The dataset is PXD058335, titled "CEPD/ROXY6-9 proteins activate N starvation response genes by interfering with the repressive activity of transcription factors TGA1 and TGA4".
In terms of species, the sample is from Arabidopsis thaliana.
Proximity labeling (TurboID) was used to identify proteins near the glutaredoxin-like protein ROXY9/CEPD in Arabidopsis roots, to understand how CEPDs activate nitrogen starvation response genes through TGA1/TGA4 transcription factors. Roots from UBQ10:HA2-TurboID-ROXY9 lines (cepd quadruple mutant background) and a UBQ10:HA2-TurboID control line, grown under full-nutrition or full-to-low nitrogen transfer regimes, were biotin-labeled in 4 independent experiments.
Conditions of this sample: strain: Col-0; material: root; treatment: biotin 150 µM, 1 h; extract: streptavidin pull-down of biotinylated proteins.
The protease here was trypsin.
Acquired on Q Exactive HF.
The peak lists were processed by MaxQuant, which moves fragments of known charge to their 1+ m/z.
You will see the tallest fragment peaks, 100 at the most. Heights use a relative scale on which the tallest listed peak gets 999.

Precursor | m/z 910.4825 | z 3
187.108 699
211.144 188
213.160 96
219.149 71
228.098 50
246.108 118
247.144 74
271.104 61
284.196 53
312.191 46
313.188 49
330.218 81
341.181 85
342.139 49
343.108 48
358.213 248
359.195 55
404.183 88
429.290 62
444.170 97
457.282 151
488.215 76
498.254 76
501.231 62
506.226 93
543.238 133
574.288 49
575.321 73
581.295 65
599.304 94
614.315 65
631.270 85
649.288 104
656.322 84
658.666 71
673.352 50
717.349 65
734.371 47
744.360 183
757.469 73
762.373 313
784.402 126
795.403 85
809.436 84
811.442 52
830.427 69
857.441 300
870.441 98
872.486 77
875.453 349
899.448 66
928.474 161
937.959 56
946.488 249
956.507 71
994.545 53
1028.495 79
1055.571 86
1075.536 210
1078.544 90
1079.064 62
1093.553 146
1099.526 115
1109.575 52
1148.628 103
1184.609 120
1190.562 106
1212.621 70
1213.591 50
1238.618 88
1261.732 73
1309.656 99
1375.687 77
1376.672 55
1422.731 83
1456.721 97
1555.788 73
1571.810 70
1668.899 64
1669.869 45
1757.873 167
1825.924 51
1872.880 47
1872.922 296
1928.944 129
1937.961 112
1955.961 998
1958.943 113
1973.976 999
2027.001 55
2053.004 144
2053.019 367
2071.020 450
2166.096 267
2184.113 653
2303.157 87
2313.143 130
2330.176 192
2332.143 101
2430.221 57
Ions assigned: 187.108 y2 +AP | 246.108 b3 +SGT | 359.195 b4 +I | 506.226 b5 +M(ox) | 649.288 b6 +E(me) | 762.373 b7 +L | 875.453 b8 +L | 946.488 b9 +A | 1075.536 b10 +E | 1190.562 b11 +D | 1375.687 b13 +GK | 1571.810 b15 +PV | 1757.873 b17 +SV | 1872.922 b18 +D | 1973.976 b19 +T | 2071.020 b20 +P | 2184.113 b21 +L | 2430.221 b23 +FV | 228.098 b3-H2O | 341.181 b4-H2O | 488.215 b5-H2O | 631.270 b6-H2O | 744.360 b7-H2O | 857.441 b8-H2O | 928.474 b9-H2O | 870.441 b17-H2O++ | 1955.961 b19-H2O | 2053.019 b20-H2O | 2166.096 b21-H2O | 2313.143 b22-H2O | 734.371 a7 | 211.144 int(PL) | 213.160 int(VI) | 219.149 int(FV-CO) | 247.144 int(FV) | 284.196 int(VIA) | 312.191 int(TPL) | 358.213 int(PLF) | 404.183 int(IM(ox)E(me)) | 457.282 int(PLFV) | 498.254 int(PVSVD) | 599.304 int(PVSVDT)
Leading candidate: SGTIM(ox)E(me)LLAEDGKPVSVDTPLFVIAP
ID confidence: 90%
Close rivals: none
Mods: oxidation on M5 and methylation on E6
Formula: C123H201N27O40S
Calculated mass: 2728.4245 Da
Bond coverage: 18 of 25
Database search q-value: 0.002
Measured neutral mass: 2728.426 Da
Stretches of unproven order: S1-T3, G12-K13, P14-V15, S16-V17, F22-V23, A25-P26